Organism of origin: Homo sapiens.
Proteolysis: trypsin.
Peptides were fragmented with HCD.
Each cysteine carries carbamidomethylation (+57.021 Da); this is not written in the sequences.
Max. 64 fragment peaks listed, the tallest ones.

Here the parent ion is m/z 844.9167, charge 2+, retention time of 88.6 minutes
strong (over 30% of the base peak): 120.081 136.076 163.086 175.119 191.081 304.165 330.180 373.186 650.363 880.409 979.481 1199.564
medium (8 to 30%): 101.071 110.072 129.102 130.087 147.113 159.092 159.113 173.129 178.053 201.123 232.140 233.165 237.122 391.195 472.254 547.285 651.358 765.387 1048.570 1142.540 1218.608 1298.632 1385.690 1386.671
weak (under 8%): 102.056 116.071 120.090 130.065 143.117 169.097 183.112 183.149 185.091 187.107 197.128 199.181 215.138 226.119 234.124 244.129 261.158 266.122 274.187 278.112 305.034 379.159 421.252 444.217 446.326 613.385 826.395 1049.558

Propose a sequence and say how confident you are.
[Carbamyl]-FISVGYVDDTQFVR
Estimated probability: 0.99

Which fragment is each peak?
101.071 = imm Q, 120.081 = imm F, 136.076 = imm Y, 159.113 = int. SV-CO, 163.086 = a1, 169.097 = int. SV-H2O, 173.129 = int. IS-CO, 175.119 = y1, 183.112 = int. IS-H2O, 187.107 = int. SV, 191.081 = b1, 201.123 = int. IS, 226.119 = int. SVG-H2O, 244.129 = int. SVG, 274.187 = y2, 304.165 = b2, 373.186 = b3-H2O, 391.195 = b3, 421.252 = y3, 472.254 = b4-H2O, 547.285 = b5, 650.363 = y5, 765.387 = y6, 880.409 = y7, 979.481 = y8, 1142.540 = y9, 1199.564 = y10, 1298.632 = y11

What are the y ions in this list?
y1, y2, y3, y5, y6, y7, y8, y9, y10 and y11.

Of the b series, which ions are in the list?
b1, b2, b3 and b5.